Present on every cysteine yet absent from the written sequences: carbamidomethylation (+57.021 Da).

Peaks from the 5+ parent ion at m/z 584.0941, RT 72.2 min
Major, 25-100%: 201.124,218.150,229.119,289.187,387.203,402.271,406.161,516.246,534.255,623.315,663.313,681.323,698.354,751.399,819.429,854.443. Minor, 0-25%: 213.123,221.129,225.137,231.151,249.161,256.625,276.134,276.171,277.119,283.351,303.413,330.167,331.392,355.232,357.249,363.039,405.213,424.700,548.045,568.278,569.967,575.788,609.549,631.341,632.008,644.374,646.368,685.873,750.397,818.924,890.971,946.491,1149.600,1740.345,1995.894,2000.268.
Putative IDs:
  KFEEFQTDLAAHEERVNEVNQLAAK	99%
Mods: none; Formula: C127H198N36O43; Monoisotopic mass: 2915.4413 Da; Precursor error: -2.5 ppm; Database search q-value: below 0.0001; From protein: Spectrin alpha chain, non-erythrocytic 1 (sptan1, A0A8C4ER16); Protein positions: 190-214; Observed mass: 2915.434 Da; Stretches of unproven order: K1-F2, Q6-D8, L9-A10, E14-V19, N20-Q21, A24-K25
Peak assignments: 201.124 y2-NH3, 218.150 y2, 229.119 int(DL), 276.134 int(FQ), 276.171 b2, 277.119 int(FE), 289.187 y3, 330.167 int(TDL), 387.203 b3-H2O, 402.271 y4, 405.213 b3, 406.161 int(FEE), 516.246 b13+++, 534.255 b4, 569.967 y15+++, 631.341 y17+++, 644.374 y6, 663.313 b5-H2O, 681.323 b5, 685.873 y12++, 750.397 y13++, 818.924 y14++, 819.429 y14++ isotope, 854.443 y15++

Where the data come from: Taxonomy: Dicentrarchus labrax. Digestion protease: trypsin. The peptides were measured on Q Exactive.